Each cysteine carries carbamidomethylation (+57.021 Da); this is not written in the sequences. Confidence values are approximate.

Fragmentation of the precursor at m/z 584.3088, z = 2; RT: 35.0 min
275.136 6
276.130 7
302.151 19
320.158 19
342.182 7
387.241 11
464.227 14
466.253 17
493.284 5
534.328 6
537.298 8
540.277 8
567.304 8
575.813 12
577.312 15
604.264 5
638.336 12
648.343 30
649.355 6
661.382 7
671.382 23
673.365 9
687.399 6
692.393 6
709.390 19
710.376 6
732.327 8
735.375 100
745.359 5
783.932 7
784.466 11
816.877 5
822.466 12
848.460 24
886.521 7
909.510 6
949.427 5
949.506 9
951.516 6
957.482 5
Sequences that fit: {"AFTISAIM[Oxidation]AAR": "99%"}
Modifications: oxidation on M8
Elemental formula: C51H86N14O15S
Calculated monoisotopic mass: 1166.6118 Da
Precursor error: -7.5 ppm
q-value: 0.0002
Protein match: Minor tail protein (25, Q9B096)
Protein positions: 486-496
Species: Mycobacterium phage
Order taken from the database: A1-F2, M8-R11
Fragment ions:
y4: 464.227
y5: 577.312
y6: 648.343
y7: 735.375
y8: 848.460
y9: 949.506
b3: 320.158
y7-CH4SO: 671.382
y8-CH4SO: 784.466
y9-H2O 2+: 466.253
y10-NH3 2+: 540.277
b3-H2O: 302.151

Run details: Source species: Mycobacterium phage Bxb1. Recorded for this sample: material: purified phage particles; extract: SDS lysate, S-trap tryptic digest. Enzymatic digestion was performed using trypsin. MS/MS acquired on timsTOF Pro 2.